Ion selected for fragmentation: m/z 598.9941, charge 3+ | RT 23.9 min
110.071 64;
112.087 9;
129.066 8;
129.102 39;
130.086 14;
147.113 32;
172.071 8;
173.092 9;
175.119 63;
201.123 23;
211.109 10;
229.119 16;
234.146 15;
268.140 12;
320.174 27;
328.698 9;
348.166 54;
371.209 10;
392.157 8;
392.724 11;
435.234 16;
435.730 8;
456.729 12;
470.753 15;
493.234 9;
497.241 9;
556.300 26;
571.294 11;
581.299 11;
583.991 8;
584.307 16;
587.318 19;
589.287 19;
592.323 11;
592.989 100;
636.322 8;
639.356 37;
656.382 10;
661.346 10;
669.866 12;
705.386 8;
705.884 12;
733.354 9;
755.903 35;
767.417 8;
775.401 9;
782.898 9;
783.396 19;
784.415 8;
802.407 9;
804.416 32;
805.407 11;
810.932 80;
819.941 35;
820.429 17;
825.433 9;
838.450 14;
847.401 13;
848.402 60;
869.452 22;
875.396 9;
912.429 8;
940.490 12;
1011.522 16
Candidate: QRTANLGAGAAQPLRDR
Confidence: confident
Mods: none
Share of listed intensity explained: 47%
Cleavages seen: 11 of 16
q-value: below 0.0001
From protein: Apolipoprotein E (Apoe, P08226)
Taxon: Mus musculus
Order not fixed by the main ion series: Q1-R2, A8-G9, P13-D16
Annotation:
112.087 immonium R-NH3
129.066 int GA
173.092 int TA
175.119 y1
268.140 b2-NH3
328.698 y5++
371.209 b7++
392.724 y6++
435.234 b9++
470.753 b10++
556.300 y11++
571.294 b5
592.989 prec-H2O+++
639.356 y5-NH3
656.382 y5
661.346 y13-NH3++
669.866 y13++
705.386 y14++
705.884 y14++ iso1
755.903 y15++
767.417 y6-NH3
802.407 b16-NH3++
810.932 b16++
825.433 y16-NH3++
838.450 y7-NH3
869.452 b9
940.490 b10
1011.522 b11

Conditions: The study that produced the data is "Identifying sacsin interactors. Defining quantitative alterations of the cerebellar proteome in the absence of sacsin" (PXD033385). Species in the dataset: Homo sapiens and Mus musculus. Sample conditions: strain: C57BL/6; material: cerebellum; genotype: Sacs knockout; extract: whole tissue lysate (8 M urea); method: Orbitrap Exploris 480. Digested with trypsin. Ions fragmented via HCD.